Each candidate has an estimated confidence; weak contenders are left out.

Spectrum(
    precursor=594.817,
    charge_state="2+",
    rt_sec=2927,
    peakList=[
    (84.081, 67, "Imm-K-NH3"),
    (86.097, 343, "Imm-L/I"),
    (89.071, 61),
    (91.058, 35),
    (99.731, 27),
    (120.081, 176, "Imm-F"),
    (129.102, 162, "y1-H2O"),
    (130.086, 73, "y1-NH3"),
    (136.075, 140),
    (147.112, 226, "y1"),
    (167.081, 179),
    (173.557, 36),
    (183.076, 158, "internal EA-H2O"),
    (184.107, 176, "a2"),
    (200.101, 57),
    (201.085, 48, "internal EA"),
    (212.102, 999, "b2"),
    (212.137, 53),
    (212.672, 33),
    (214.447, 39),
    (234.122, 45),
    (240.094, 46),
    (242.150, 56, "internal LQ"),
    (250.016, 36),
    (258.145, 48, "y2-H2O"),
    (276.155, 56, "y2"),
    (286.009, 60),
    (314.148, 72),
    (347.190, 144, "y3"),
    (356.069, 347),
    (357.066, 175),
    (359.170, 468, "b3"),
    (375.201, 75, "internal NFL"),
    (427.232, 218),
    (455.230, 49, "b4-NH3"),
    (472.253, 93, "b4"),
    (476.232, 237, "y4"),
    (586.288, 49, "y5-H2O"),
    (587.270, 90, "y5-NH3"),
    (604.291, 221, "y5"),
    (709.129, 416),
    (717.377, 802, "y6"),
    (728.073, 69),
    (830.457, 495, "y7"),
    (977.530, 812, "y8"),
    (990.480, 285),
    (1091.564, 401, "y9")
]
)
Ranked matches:
1) PNFLLQEAEK, 99%
Modifications: none
Elemental formula: C54H85N13O17
Theoretical neutral mass: 1187.6186 Da
Bond coverage: 9 of 9
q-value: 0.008
Observed mass: 1187.619 Da
Order not fixed by the main ion series: none

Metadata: The sample under study is from Paramecium tetraurelia. The proteins underwent trypsin digestion. Data acquired on timsTOF Pro 2.